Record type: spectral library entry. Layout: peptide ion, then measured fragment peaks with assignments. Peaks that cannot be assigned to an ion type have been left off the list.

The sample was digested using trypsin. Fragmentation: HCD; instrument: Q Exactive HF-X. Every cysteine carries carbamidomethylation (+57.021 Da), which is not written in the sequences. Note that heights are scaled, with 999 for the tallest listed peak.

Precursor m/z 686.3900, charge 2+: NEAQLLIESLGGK
102.0570 103 imm E
129.1042 190 y_1-H2O
147.1149 131 y_1
183.0788 85 int(EA-H2O)
199.1837 105 int(LL-CO)
200.1054 139 int(AQ)
201.0911 91 int(EA)
216.1010 425 a_2
226.0856 237 b_2-H2O
227.1789 91 int(LL)
242.1535 219 int(QL)
244.0963 999 b_2
261.1592 292 y_3
298.1068 115 b_3-NH3
315.1343 477 b_3
355.2400 93 int(QLL)
374.2458 112 y_4
443.1934 187 b_4
461.2784 279 y_5
590.3229 366 y_6
703.4081 507 y_7
816.4937 634 y_8
929.5805 519 y_9
1040.6201 125 y_10-NH3
1057.6360 284 y_10
1128.6785 396 y_11
Probability: 0.99

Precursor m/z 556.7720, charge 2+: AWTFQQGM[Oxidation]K
120.0828 95 imm F
129.1042 205 y_1-H2O
130.0882 97 y_1-NH3
147.1151 189 y_1
159.0940 281 imm W
230.1326 965 a_2
258.1273 989 b_2
351.1738 245 y_3
359.1777 155 b_3
419.2072 129 y_7-H2O++
479.2352 218 y_4
543.2961 100 y_5-CH4SO
590.2719 159 y_5-NH3
607.2948 237 y_5
690.3685 282 y_6-CH4SO
754.3665 444 y_6
791.4161 899 y_7-CH4SO
855.4135 999 y_7
Probability: 0.99